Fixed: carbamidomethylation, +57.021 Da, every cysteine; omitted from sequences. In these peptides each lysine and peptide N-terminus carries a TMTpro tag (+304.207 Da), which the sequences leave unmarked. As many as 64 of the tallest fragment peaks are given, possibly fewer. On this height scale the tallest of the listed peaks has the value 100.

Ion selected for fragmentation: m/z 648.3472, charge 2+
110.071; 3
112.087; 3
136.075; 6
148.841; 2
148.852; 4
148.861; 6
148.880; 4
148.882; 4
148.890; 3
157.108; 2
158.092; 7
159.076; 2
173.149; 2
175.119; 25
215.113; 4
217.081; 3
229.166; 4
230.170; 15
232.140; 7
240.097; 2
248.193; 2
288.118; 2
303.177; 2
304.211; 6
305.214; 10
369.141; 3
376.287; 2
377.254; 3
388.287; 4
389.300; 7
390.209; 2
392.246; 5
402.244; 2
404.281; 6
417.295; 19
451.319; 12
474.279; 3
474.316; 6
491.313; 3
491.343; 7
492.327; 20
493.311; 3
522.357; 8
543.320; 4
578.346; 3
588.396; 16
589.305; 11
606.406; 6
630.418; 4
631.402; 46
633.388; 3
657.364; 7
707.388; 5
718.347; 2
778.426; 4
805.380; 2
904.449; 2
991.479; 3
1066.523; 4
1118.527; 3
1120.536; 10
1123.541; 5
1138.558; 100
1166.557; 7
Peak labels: y1 +R at 175.119, y2 +G at 232.140, y3 +A at 303.177, y4 +S at 390.209, y6 +AQ at 589.305, y7 +E at 718.347, y8 +S at 805.380, y9 +V at 904.449, b1 +S at 392.246, b2 +V at 491.313, b3 +S at 578.346, b4 +E at 707.388, b5 +A at 778.426, y1-18 at 157.108, y1-17 at 158.092, y2-17 at 215.113, R-17 immonium at 112.087, intact tag at 305.214
Top candidate: SVSEAQSAGR
Estimated probability: 99%
Calculated monoisotopic mass: 1294.6802 Da
Precursor error: -0.3 ppm
Cleavages seen: 9 of 9
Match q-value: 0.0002
From protein: Armadillo repeat containing, X-linked 4 (Armcx4, E9PWM3)
Residues: 1282-1291
Species: Mus musculus
Precursor neutral mass: 1294.680 Da
Residues whose order the peaks leave open: none

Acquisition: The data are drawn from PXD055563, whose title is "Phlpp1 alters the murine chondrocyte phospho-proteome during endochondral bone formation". The sample under study is from Mus musculus. Conditions of this sample: material: chondrocytes; extract: total protein (unenriched); fraction: 03. Cleaved with trypsin. Instrument of acquisition: Orbitrap Fusion Lumos.